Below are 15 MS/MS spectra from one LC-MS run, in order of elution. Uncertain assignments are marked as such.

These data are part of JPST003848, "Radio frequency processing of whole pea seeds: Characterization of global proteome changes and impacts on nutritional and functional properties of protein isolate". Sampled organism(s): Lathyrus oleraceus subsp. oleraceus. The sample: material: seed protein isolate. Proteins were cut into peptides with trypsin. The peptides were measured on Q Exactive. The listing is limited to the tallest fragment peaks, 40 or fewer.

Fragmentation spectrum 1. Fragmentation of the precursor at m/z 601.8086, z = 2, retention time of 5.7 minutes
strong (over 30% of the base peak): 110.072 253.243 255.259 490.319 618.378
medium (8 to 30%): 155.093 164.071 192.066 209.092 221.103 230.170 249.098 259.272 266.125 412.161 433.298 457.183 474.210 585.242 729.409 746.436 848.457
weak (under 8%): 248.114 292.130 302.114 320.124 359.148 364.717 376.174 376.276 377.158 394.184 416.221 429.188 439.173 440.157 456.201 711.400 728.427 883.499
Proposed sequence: not identified

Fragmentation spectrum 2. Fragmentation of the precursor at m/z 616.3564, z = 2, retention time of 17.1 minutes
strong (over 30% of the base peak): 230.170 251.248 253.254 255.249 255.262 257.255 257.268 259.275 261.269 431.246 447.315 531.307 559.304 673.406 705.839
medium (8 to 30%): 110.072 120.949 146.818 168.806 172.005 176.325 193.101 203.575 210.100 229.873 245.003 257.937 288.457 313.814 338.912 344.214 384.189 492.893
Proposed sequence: no peptide assigned

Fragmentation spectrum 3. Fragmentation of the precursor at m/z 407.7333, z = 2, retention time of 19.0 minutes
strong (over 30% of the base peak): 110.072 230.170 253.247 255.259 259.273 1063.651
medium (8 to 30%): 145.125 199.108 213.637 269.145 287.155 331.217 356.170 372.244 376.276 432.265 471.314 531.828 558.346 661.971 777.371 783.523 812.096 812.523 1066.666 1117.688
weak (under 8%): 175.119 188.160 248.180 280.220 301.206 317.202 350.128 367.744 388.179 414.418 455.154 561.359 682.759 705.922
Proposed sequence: none found

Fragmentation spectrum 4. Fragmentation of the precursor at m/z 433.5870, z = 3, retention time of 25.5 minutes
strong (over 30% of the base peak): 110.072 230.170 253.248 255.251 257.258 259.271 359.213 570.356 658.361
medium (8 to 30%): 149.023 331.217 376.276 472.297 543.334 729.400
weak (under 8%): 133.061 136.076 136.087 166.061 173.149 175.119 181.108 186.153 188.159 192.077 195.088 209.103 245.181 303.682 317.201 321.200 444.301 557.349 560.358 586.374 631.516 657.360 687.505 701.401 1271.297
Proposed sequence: [TMT6plex]-ELADAHGK[TMT6plex]
Match confidence: 90%
Precursor mass error: -0.3 ppm
Bond coverage: 6 of 7
Peak annotations: y1 376.276, y3 570.356, y4^2 321.200, b1 359.213, b2 472.297, b3 543.334, b4 658.361, b5 729.400, a1 331.217, a2 444.301, a5 701.401, int AH-CO 181.108, int HG 195.088, int AH 209.103, imm(H) 110.072, cleaved tag 230.170

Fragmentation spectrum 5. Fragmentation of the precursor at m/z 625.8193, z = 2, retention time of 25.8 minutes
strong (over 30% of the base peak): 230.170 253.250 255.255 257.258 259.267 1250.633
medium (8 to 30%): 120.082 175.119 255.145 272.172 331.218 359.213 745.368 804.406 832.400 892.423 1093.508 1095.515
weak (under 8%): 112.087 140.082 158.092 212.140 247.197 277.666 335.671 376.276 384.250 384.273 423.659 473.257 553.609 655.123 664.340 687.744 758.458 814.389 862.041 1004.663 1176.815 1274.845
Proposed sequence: [TMT6plex]-ENNTGSFPR
Match confidence: 95%
Precursor mass error: -1.1 ppm
Bond coverage: 7 of 8
Peak annotations: y1 175.119, y2 272.172, y6 664.340, y8 892.423, b1 359.213, b2 473.257, b5 745.368, b6 832.400, y1-NH3 158.092, y2-NH3 255.145, b6-H2O 814.389, a1 331.218, a6 804.406, p 1250.633, imm(R-NH3) 112.087, imm(F) 120.082, cleaved tag 230.170

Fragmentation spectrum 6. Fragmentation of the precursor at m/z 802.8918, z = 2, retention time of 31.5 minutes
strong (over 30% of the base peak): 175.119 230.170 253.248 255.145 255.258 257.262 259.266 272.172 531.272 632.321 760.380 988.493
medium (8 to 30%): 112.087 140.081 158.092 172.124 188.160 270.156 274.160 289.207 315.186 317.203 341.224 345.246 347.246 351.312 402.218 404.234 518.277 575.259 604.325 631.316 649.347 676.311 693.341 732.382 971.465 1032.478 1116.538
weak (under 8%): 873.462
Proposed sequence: none found

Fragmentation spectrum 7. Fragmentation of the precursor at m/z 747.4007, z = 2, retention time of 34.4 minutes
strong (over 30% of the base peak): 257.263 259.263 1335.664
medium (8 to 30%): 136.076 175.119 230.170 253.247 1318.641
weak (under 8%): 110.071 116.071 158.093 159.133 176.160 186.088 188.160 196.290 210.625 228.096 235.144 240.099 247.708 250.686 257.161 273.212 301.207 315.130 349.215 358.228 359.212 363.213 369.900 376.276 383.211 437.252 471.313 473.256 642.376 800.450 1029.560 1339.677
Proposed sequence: unassigned

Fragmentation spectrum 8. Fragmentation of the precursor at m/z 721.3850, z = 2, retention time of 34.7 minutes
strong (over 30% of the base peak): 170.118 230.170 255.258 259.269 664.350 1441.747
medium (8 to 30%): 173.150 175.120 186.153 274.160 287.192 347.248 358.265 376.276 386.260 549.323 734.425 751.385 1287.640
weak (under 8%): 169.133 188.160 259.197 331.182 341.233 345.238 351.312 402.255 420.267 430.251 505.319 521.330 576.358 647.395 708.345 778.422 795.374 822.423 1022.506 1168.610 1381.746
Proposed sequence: [TMT6plex]-EAYQTDEK[TMT6plex]
Match confidence: 65%
Lower-ranked matches: other (prob. 35%)
Peak annotations: y1 376.276, y2 505.319, b2 430.251, b5 822.423, y1-H2O 358.265, a2 402.255, cleaved tag 230.170

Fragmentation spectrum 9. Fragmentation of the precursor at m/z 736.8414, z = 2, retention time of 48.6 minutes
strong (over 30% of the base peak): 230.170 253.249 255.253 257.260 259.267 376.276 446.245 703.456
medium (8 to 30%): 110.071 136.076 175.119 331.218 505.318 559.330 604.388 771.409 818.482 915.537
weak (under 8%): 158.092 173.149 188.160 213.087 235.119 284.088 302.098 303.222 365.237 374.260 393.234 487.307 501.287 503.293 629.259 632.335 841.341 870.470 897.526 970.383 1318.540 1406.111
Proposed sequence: [+229.1629]-YC[+45.9877]SPDELTNR
Match confidence: 80%
Lower-ranked matches: other (prob. 20%)
Peak annotations: y1 175.119, y4 503.293, y5 632.335, b1 393.234, b3 629.259, b5 841.341, b6 970.383, y1-NH3 158.092, a1 365.237, imm(Y) 136.076, cleaved tag 230.170

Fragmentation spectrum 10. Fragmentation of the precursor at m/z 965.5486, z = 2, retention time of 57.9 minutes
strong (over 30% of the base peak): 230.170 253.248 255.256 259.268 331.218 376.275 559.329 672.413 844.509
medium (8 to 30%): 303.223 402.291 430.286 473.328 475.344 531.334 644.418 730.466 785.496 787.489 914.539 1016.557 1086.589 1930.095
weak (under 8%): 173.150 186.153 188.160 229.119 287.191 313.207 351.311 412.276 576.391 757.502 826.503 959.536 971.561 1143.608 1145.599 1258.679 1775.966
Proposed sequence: [TMT6plex]-LESLLTEELHLFTR
Match confidence: 15%
Lower-ranked matches: [TMT6plex]-LSELLTEELHLFTR (prob. 10%); [TMT6plex]-LESLLETELHLFTR (prob. 5%); other (prob. 70%)
The order of two neighbouring residues is in doubt.
Peak annotations (first sequence): y9 1145.599, y10 1258.679, b3 559.329, b4 672.413, b5 785.496, a3 531.334, a4 644.418, a5 757.502, p 1930.095, cleaved tag 230.170

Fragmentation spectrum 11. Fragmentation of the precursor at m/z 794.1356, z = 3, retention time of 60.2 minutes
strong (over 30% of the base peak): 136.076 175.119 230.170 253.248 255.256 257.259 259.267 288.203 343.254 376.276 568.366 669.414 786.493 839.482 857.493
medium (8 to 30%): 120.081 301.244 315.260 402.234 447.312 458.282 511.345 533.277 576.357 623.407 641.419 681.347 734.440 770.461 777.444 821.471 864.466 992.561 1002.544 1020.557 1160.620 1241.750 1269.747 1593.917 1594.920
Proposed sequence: [TMT6plex]-VEPVK[TMT6plex]EEPLDPLAEK[TMT6plex]
Match confidence: 70%
Lower-ranked matches: other (prob. 30%)
Peak annotations: y1 376.276, y3 576.357, y5 786.493, b2 458.282, b7 1269.747, b10 1594.920, a1 301.244, a7 1241.750, cleaved tag 230.170

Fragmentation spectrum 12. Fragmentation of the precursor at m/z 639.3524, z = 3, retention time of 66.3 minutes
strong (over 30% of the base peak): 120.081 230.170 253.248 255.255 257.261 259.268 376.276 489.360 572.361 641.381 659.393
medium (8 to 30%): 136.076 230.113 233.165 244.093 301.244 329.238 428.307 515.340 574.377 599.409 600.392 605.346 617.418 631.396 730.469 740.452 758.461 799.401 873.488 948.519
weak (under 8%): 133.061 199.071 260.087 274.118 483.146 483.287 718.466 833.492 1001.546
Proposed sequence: [TMT6plex]-EEVPDIAPFDPTK[TMT6plex]
Match confidence: 30%
Lower-ranked matches: other (prob. 70%)
Peak annotations: y1 376.276, y3 574.377, b5 799.401, imm(F) 120.081, cleaved tag 230.170
Probably co-isolated: [TMT6plex]-VVSGSVDQSDGSFLDDTQLK[TMT6plex], 4+, precursor 639.59. Ions: b2 428.307, y2 489.360, b3 515.340, b4 572.361, y3 617.418, b5 659.393, y4 718.466, b6 758.461, y5 833.492, b7 873.488, y6 948.519, b8 1001.546

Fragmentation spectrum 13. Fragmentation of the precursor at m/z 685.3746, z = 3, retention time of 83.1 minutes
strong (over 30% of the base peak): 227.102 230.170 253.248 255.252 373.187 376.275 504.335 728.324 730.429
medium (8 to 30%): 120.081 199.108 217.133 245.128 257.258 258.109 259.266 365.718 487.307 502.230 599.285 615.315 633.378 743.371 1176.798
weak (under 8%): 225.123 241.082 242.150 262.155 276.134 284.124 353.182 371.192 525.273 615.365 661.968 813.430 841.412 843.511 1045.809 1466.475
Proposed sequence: [Acetyl]-SIPEPFQEIQIPEQK[TMT6plex]
Match confidence: 90%
Precursor mass error: +4.1 ppm
Bond coverage: 6 of 14
Peak annotations: y1 376.275, y2 504.335, y3 633.378, y4 730.429, y4^2 365.718, y5 843.511, b7 841.412, y2-NH3 487.307, y3-H2O 615.365, b2-H2O 225.123, int QEI-H2O 353.182, int QEI 371.192, int PFQ 373.187, int EPFQ 502.230, int PEPFQ 599.285, int PFQEI 615.315, int PEPFQE 728.324, int PFQEIQ 743.371, imm(F) 120.081, cleaved tag 230.170

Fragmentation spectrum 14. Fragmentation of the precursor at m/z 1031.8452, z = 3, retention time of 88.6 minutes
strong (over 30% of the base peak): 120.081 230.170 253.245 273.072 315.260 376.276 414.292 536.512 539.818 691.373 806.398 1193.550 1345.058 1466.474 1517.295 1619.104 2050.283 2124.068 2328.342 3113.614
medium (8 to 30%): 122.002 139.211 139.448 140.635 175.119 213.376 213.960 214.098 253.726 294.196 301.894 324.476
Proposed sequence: no peptide assigned

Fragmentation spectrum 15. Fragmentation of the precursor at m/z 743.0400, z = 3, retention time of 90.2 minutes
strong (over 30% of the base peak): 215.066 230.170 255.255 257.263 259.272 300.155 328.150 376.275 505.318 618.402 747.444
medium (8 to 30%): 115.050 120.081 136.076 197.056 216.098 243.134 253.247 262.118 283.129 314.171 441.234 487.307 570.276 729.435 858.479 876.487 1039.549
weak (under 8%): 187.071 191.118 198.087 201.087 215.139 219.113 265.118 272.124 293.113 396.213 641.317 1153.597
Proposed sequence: no reliable match